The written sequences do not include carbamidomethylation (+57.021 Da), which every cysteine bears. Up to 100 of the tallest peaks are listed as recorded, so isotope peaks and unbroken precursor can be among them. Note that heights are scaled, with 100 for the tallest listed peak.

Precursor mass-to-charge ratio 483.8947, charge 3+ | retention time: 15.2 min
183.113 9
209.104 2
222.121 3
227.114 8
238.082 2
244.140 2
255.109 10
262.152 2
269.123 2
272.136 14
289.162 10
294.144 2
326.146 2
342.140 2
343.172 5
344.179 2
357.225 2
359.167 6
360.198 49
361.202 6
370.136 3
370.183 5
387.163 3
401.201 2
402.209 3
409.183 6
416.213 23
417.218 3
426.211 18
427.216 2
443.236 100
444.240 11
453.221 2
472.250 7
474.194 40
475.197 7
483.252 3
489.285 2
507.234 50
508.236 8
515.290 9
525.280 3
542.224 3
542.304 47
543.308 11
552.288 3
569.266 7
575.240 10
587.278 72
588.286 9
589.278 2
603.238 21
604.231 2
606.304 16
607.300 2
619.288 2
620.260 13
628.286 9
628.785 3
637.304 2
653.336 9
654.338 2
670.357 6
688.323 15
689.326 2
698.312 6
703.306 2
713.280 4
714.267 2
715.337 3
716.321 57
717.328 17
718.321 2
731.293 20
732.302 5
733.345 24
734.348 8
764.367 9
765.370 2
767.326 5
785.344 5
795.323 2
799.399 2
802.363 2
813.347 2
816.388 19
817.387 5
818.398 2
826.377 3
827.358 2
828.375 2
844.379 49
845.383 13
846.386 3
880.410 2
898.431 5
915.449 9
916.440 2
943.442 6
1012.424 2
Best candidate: ISRDDEQVM[Oxidation]ANR
Confidence: 99%
Calculated monoisotopic mass: 1448.6678 Da
Mass error: -3.8 ppm
Intensity explained: 69%
Backbone bonds with an ion: 8 of 11
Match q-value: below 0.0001
Protein: Uncharacterized protein (LMXM_08_29_1030, E9ALW9)
Residues: 178-189
Protein's organism: Leishmania mexicana
Order not shown by the fragments: I1-R3, N11-R12
Matched peaks: 183.113: b2-H2O | 244.140: internal-SR | 272.136: y2-NH3 | 289.162: y2 | 294.144: b5^2 | 343.172: y3-NH3 | 357.225: b3 | 359.167: y6-NH3^2 | 360.198: y3 | 361.202: y3 13C | 387.163: internal-RDD | 443.236: y4-CH4SO | 444.240: y4-CH4SO 13C | 472.250: b4 | 474.194: internal-SRDD | 475.197: internal-SRDD 13C | 507.234: y4 | 508.236: y4 13C | 542.304: y5-CH4SO | 543.308: y5-CH4SO 13C | 569.266: b5-H2O | 587.278: b5 | 588.286: b5 13C | 589.278: y5-NH3 | 606.304: y5 | 688.323: a6 | 689.326: a6 13C | 698.312: b6-H2O | 716.321: b6 | 717.328: b6 13C | 816.388: a7 | 817.387: a7 13C | 818.398: a7 13C2 | 827.358: b7-NH3 | 844.379: b7 | 845.383: b7 13C | 846.386: b7 13C2 | 915.449: a8 | 943.442: b8

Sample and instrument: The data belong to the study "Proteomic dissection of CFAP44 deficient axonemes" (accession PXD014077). The biological source of the sample is Leishmania mexicana MHOM/GT/2001/U1103. Sample conditions: strain: MHOM/GT/2001/U1103 Cas9 T7; material: flagellar skeletons (axonemes) of promastigotes; genotype: parental (Cas9 T7); extract: detergent- and salt-insoluble flagellar skeleton fraction. The proteins underwent trypsin digestion. Acquisition: HCD on Q Exactive.